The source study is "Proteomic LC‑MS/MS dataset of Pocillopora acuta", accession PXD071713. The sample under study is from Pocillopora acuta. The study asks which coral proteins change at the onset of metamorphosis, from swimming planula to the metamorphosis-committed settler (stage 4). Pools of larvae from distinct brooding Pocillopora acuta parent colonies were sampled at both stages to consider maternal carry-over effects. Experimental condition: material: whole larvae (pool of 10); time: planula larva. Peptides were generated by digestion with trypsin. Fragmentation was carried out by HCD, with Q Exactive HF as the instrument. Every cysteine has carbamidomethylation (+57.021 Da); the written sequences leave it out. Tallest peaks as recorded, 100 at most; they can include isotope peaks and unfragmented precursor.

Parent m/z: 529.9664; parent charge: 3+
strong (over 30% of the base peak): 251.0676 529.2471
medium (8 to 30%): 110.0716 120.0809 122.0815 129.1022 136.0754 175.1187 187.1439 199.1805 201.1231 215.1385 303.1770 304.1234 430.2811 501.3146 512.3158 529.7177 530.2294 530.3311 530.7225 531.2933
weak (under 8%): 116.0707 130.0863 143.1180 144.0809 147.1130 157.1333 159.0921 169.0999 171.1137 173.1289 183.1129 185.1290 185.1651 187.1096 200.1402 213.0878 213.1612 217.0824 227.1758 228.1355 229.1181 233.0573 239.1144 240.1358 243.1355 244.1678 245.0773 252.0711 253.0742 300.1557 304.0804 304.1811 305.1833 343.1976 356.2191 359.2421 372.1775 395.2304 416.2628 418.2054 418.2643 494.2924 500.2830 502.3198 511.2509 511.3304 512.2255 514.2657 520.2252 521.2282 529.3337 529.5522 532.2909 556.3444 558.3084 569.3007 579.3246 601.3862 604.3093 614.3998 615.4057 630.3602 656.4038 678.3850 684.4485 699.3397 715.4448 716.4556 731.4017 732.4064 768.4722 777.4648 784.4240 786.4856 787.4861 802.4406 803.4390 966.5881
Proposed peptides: {"TLQFNPTATIAAALR": "99%"}
Calculated mass: 1586.8780 Da
Bonds covered: 10 of 14
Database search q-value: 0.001
Annotation: y1 at 175.1187, y3 at 359.2421, y4 at 430.2811, y5 at 501.3146, y6 at 614.3998, y7 at 715.4448, y8 at 786.4856, b2 at 215.1385, b3 at 343.1976, b5 at 604.3093, y8-H2O at 768.4722, y10-H2O at 966.5881, y13-H2O^2+ at 678.3850, a2 at 187.1439, F immonium at 120.0809, y5 M+1 at 502.3198, y6 M+1 at 615.4057, y8 M+1 at 787.4861